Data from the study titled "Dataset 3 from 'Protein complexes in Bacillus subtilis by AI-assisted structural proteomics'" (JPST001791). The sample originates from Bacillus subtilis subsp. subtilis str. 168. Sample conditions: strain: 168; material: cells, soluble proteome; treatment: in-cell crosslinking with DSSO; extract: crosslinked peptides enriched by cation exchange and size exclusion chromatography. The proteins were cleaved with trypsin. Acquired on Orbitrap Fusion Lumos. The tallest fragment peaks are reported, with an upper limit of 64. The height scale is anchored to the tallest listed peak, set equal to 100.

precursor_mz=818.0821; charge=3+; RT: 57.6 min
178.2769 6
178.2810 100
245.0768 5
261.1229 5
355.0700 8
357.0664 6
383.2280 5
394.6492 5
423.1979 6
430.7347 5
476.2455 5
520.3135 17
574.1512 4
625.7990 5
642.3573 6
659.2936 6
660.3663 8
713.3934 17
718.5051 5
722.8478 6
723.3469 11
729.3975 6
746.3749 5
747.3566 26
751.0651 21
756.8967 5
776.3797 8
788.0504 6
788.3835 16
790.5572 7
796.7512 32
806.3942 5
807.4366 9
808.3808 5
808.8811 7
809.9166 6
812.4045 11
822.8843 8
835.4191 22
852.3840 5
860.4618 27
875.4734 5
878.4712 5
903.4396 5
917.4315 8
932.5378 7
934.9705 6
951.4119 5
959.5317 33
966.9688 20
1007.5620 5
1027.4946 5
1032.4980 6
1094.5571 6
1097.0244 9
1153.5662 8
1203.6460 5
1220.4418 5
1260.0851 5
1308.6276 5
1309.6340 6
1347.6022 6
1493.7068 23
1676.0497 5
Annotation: 835.4191 = y7 | 1493.7068 = y12 | 747.3566 = y12 2+ | 1027.4946 = y18 2+ | 642.3573 = b6 | 713.3934 = b7 | 860.4618 = b8 | 430.7347 = b8 2+ | 959.5317 = b9 | 1203.6460 = b11 | 1032.4980 = b18 2+ | 1153.5662 = b20 2+ | 788.3835 = y13-NH3 2+ | 812.4045 = prec-NH3 3+ | 659.2936 = int PFYNH
Hits:
1. RIETAAAFVPFYNHPEGYLEK (prob. 0.90)
Chemical formula: C115H166N28O32
Monoisotopic mass: 2451.2223 Da
Precursor mass error: +0.9 ppm
Cleavages seen: 9 of 20
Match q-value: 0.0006
Neutral mass: 2451.224 Da